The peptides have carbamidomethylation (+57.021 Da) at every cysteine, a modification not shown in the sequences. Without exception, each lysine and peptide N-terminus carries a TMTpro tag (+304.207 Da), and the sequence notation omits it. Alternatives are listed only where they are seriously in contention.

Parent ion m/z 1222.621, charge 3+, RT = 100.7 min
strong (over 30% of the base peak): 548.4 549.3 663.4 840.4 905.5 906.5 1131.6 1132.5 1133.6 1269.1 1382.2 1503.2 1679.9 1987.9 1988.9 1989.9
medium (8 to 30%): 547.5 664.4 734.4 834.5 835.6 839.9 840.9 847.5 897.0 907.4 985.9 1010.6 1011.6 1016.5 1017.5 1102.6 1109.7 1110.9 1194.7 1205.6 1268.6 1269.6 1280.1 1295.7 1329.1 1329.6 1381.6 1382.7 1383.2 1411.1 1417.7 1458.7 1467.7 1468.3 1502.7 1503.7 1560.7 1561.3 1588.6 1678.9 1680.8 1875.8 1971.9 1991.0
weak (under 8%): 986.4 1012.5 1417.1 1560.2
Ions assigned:
- 548.4: y2
- 549.3: y2 isotope
- 663.4: y3
- 664.4: y3 isotope
- 734.4: y4
- 834.5: b5
- 835.6: b5 isotope
- 840.4: y13^2
- 847.5: y5
- 905.5: b6
- 906.5: b6 isotope
- 1010.6: y6
- 1011.6: y6 isotope
- 1109.7: y7
- 1110.9: y7 isotope
- 1131.6: b8
- 1132.5: b8 isotope
- 1268.6: y20^2
- 1295.7: y8
- 1329.1: b22^2
- 1381.6: y22^2
- 1417.1: y23^2
- 1458.7: b11
- 1467.7: y10
- 1502.7: b25^2
- 1560.2: b26^2
- 1678.9: y13
- 1987.9: b15
Best hit: EVTEAAPEPDDEWTLPGGTAWVYLADPK [0.90]
Chemical formula: C155[13C]14H251N33[15N]4O53; Calculated monoisotopic mass: 3664.8434 Da; Cleavages seen: 13 of 27; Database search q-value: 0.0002; Protein: DUF676 domain-containing protein (KY5_3666, A0A291QB45); Residues: 33-60; Species: Streptomyces formicae; Neutral mass: 3664.841 Da

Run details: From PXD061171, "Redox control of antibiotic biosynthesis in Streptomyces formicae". The specimen is from Streptomyces formicae. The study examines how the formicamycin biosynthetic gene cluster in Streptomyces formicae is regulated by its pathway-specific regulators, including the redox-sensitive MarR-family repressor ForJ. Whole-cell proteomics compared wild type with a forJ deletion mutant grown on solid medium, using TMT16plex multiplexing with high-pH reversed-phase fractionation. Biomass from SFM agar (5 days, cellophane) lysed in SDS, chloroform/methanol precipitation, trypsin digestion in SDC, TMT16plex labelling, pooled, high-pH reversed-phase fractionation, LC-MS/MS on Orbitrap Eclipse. Experimental condition: material: whole-cell biomass; medium: SFM agar; time: 5 days growth. Proteolytic enzyme: trypsin. Acquired on Orbitrap Eclipse with CID. Fragment m/z values are accurate only to about 0.5.